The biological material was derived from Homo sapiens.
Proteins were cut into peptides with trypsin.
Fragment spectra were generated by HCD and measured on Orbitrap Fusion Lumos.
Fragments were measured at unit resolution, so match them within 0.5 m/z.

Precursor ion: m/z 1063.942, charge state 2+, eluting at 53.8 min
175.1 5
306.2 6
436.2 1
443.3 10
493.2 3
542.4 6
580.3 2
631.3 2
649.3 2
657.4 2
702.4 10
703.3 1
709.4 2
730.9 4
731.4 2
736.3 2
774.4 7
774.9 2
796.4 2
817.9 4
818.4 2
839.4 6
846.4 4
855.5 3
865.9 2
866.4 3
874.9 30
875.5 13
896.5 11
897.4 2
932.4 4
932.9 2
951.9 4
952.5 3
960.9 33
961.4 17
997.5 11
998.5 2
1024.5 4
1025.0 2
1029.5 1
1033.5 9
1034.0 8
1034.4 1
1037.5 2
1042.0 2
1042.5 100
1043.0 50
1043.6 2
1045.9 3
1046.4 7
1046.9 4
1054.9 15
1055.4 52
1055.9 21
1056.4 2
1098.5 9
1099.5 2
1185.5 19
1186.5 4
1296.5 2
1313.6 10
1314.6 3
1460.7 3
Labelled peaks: 960.9 y18++, 874.9 y16++, 1055.9 p-NH3++, 1185.5 y10+, 1054.9 p-H2O++, 997.5 y8+, 896.5 y7+, 443.3 y3+, 702.4 y5+, 1313.6 y11+, 1098.5 y9+, 774.4 y13++, 839.4 y6+, 306.2 y2+, 542.4 y4+, 175.1 y1+, 817.9 y14++, 846.4 y15++, 730.9 y12++, 1186.5 y10+ M+1, 932.4 y17++, 951.9 y18-H2O++, 493.2 b5+, 1314.6 y11+ M+1, 1460.7 y12+, 580.3 b6+, 865.9 y16-H2O++, 998.5 y8+ M+1, 649.3 b7-H2O+, 897.4 y7+ M+1, 1099.5 y9+ M+1, 436.2 b4+, 703.3 y5+ M+1, 1029.5 b10+
Best candidate: (+43.01)-YGDGGSSFQSTTGHC(+57.02)VHMR
ID confidence: highly likely, 85%
Molecular formula: C86H127N29O31S2
Calculated monoisotopic mass: 2125.8694 Da
Backbone bonds with an ion: 18 of 18
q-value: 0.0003
From protein: Heterogeneous nuclear ribonucleoprotein H2 (HNRNPH2, P55795)
Protein positions: 276-294
Order not fixed by the main ion series: none